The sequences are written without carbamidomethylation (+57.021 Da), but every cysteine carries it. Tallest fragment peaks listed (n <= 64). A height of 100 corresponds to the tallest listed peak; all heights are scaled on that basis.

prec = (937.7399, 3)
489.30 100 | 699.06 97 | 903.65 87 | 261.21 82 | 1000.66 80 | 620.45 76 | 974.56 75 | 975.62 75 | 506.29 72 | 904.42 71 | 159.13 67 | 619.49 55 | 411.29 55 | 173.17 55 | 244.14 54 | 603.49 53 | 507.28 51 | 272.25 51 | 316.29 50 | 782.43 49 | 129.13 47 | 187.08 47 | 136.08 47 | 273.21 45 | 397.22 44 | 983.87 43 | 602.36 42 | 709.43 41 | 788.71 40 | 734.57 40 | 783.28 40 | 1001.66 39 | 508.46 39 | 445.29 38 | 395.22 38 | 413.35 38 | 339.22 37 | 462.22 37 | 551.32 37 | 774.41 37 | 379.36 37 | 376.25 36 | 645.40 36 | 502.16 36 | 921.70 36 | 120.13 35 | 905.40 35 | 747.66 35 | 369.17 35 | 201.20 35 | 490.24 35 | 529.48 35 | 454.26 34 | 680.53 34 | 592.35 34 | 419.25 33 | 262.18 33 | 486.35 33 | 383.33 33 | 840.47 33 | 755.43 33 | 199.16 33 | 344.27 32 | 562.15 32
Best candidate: TGNAYLTAELST(ph)PDGS(ph)VADGEILDNK
Reliability: 50%
Not ruled out: TGNAYLTAELS(ph)TPDGS(ph)VADGEILDNK (prob. 25%); TGNAYLTAELS(ph)T(ph)PDGSVADGEILDNK (prob. 15%)
Species: Homo sapiens
Precursor neutral mass: 2810.198 Da
Fragment matches under the best match: y4 (489.30), y8 (903.65), y2 (261.21), b6 (620.45), y9 (974.56), b2 (159.13), y1-H2O (129.13), imm. Y (136.08), y5 (602.36), y3 (376.25), y4 13C (490.24), y14(2+) (755.43), b4 (344.27)

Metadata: In terms of species, the sample is from Homo sapiens. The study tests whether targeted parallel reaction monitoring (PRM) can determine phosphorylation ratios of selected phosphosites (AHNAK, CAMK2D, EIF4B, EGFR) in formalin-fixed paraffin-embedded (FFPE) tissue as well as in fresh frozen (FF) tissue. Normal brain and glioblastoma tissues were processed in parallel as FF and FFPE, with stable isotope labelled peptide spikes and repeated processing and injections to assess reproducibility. Experimental condition: material: fresh frozen brain tissue; clinical group: normal brain. Acquisition was done on Orbitrap Fusion Lumos. Expect fragment mass errors of up to 0.5 m/z.